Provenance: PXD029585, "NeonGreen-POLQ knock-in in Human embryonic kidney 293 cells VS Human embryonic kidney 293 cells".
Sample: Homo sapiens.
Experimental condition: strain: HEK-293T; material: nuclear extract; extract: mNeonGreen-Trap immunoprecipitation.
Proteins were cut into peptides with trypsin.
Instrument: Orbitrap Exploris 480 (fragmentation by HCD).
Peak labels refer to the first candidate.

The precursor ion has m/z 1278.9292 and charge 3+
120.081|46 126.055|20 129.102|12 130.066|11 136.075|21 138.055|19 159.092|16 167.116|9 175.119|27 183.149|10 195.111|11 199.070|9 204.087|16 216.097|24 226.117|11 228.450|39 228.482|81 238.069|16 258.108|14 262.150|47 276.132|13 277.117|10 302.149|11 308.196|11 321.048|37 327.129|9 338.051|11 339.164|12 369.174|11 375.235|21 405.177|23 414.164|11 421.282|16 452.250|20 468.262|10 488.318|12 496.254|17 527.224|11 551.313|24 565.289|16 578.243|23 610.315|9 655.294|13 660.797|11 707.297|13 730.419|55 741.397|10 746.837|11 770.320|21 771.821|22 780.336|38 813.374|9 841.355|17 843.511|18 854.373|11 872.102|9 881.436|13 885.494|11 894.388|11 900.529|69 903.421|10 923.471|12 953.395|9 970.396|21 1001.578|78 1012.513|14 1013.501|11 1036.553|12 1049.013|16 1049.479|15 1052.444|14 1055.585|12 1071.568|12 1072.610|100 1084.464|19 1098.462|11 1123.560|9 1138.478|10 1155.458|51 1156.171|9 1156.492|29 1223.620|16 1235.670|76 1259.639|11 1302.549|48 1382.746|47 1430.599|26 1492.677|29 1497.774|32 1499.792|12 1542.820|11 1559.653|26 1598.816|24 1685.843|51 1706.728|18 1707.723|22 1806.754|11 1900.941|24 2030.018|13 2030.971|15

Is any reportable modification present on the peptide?
No.

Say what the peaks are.
175.119 y1+ +R, 262.150 y2+ +S, 375.235 y3+ +I, 488.318 y4+ +L, 730.419 y6+ +NQ, 843.511 y7+ +I, 900.529 y8+ +G, 1001.578 y9+ +T, 1072.610 y10+ +A, 1235.670 y11+ +Y, 1382.746 y12+ +F, 1497.774 y13+ +D, 1598.816 y14+ +T, 1685.843 y15+ +S, 1900.941 y17+ +SQ, 2030.018 y18+ +E, 655.294 b5+, 770.320 b6+ +D, 841.355 b7+ +A, 970.396 b8+ +E, 1084.464 b9+ +N, 578.243 b10++ +A, 1302.549 b11+ +F, 1430.599 b12+ +Q, 1559.653 b13+ +E, 780.336 b13++, 1706.728 b14+ +F, 1055.585 y10-NH3+, 707.297 b12-NH3++, 771.821 b13-NH3++, 894.388 b15-H2O++, 216.097 internal SQ, 258.108 internal QE, 276.132 internal FQ, 277.117 internal EF, 405.177 internal FQE, 120.081 immonium F, 136.075 immonium Y, 1707.723 b14+ M+1

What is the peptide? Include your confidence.
FHNQQDAENAFQEFVESQSTDFYATGINQLISR
Reliability: very strong

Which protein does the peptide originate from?
Histone-lysine N-methyltransferase SETMAR (SETMAR, Q53H47), residues 639 to 671.

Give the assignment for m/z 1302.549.
Peak m/z 1302.549 -> b11+: the first 11 residues (FHNQQDAENAF), charge 1+.